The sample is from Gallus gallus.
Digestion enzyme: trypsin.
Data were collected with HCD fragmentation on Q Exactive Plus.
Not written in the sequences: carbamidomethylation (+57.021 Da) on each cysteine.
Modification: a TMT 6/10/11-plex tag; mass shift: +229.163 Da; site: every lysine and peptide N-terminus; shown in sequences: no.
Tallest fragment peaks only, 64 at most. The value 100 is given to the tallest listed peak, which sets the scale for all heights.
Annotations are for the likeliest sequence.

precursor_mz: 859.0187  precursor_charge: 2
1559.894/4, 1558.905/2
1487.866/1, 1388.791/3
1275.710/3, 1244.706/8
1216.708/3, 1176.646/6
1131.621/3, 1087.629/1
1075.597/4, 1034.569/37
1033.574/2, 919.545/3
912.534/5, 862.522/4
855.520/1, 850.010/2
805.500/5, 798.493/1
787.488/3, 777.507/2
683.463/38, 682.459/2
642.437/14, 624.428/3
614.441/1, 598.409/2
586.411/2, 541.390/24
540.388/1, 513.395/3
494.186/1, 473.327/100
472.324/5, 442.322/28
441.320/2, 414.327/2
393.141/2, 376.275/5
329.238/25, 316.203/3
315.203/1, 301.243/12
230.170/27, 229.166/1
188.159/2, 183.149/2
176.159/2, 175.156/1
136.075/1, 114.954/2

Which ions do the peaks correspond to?
376.275 -> y1, 473.327 -> y2, 586.411 -> y3, 683.463 -> y4, 798.493 -> y5, 855.520 -> y6, 912.534 -> y7, 1075.597 -> y8, 1176.646 -> y9, 1275.710 -> y10, 1388.791 -> y11, 329.238 -> b1, 442.322 -> b2, 541.390 -> b3, 642.437 -> b4, 805.500 -> b5, 862.522 -> b6, 919.545 -> b7, 1034.569 -> b8, 1131.621 -> b9, 1244.706 -> b10, 624.428 -> b4-H2O, 787.488 -> b5-H2O, 301.243 -> a1, 414.327 -> a2, 513.395 -> a3, 614.441 -> a4, 777.507 -> a5, 1216.708 -> a10, 850.010 -> precursor-H2O 2+, 393.141 -> int YGGD, 136.075 -> imm(Y), 230.170 -> tag ion

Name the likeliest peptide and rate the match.
VLVTYGGDPIPK
Estimated confidence: 0.99

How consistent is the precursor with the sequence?
The calculated value is m/z 859.0187, and the resulting error is +0.1 ppm.

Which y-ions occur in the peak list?
y1, y2, y3, y4, y5, y6, y7, y8, y9, y10 and y11.